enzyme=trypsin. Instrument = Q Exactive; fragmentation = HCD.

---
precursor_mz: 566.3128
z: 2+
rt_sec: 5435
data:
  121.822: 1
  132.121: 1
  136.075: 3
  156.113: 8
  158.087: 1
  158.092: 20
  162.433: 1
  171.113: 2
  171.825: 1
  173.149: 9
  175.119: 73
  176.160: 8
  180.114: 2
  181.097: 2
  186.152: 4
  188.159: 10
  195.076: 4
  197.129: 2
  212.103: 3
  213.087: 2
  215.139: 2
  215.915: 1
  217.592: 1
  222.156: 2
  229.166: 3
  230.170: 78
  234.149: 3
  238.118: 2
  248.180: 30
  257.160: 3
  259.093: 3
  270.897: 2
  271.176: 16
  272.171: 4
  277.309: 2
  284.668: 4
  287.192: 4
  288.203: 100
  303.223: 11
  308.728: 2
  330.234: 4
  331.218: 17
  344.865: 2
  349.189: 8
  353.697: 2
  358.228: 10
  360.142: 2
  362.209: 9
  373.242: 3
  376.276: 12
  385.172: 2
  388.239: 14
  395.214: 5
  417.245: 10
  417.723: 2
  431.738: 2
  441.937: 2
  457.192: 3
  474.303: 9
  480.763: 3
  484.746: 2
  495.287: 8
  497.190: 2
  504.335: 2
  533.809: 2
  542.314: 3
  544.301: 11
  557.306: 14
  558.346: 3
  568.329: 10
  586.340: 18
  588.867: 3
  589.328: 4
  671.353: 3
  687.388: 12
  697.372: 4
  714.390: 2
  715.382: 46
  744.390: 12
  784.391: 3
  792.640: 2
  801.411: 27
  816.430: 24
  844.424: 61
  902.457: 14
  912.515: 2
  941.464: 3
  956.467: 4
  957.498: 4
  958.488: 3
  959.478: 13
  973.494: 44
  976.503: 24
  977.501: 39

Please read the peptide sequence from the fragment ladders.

The 2+ precursor ion, m/z 566.3128, has neutral mass 1130.611 Da.

y series, read from the C-terminus, starting from water plus a proton (19.018):
y1 175.119: +156.101 = R
y2 288.203: +113.084 = L/I
y3 417.245: +129.042 = E
y? 744.390: +327.145 = an unassigned stretch
y? 801.411: +57.021 = G
Gap from the last y ion to MH+: 330.21 = T with the terminal +229.16

Here is the b series, read from the N-terminus and starting from a proton (1.007):
b1 331.218: +330.211 = T with the terminal +229.16
b2 388.239: +57.021 = G
b4 586.340: +198.101 = a gap (could be P + T, in either order)
b5 715.382: +129.042 = E
b6 844.424: +129.042 = E
How far from the last b ion to MH+ minus water? 269.18 = a gap (could be L/I + R, in either order)

So far the sequence reads (+229.16)-TG[198.101 Da]EELR, with masses in place of the unread parts. L is written for L/I.

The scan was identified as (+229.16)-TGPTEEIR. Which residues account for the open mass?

198.101: PT, 198.100 by calculation
The whole peptide comes to 1130.613 Da, against 1130.611 measured.

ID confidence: 99%
Peak annotations: y1-NH3 158.092 | y1 175.119 | whole tag 230.170 | EE internal 259.093 | y2-NH3 271.176 | y2 288.203 | a1 303.223 | b1 331.218 | TEE internal 360.142 | GPTE internal 385.172 | b2 388.239 | y3 417.245 | PTEE internal 457.192 | prec-H2O^2+ 557.306 | a4 558.346 | b4-H2O 568.329 | b4 586.340 | a5 687.388 | b5-H2O 697.372 | b5 715.382 | y6 744.390 | y7 801.411 | a6 816.430 | b6 844.424